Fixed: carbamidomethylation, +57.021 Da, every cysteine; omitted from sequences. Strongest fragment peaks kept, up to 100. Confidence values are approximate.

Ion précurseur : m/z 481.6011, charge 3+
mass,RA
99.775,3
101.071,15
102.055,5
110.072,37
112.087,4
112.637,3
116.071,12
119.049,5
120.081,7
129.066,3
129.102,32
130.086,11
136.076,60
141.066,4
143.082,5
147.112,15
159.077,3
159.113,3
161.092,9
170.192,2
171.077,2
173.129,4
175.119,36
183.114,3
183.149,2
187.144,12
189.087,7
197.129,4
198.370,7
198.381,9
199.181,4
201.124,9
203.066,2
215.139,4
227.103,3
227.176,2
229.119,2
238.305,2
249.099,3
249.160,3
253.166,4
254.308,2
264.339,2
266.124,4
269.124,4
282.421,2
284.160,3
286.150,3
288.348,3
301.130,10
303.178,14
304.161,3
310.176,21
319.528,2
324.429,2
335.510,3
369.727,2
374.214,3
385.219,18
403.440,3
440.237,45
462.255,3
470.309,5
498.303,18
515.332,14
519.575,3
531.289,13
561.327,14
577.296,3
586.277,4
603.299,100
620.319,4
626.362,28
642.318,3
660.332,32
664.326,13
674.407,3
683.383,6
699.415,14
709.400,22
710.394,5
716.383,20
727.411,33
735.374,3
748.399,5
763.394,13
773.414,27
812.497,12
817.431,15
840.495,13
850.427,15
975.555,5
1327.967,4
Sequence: IRDLQTLYHQR (prob. 0.99)
Elemental formula: C63H103N21O18
Intensity explained: 57%
Backbone bonds with an ion: 8 of 10
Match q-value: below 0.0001
Protein: Asparagine--tRNA ligase, cytoplasmic (G4LWW1)
Fragment matches: 175.119 y1; 303.178 y2; 440.237 y3; 603.299 y4; 716.383 y5; 817.431 y6; 385.219 b3; 498.303 b4; 626.362 b5; 727.411 b6; 840.495 b7; 286.150 y2-NH3; 586.277 y4-NH3; 253.166 b2-NH3; 709.400 b6-H2O; 470.309 a4; 699.415 a6; 812.497 a7; 187.144 internal TL-CO; 197.129 internal TL-H2O; 201.124 internal DL-CO; 215.139 internal TL; 229.119 internal DL; 266.124 internal HQ; 301.130 internal YH; 101.071 imm(Q); 110.072 imm(H); 112.087 imm(R-NH3); 136.076 imm(Y)

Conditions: The sample was obtained from Schistosoma mansoni. Conditions of this sample: material: esophageal fragment; time: adult, 45 days after mouse infection. The digest was prepared with trypsin.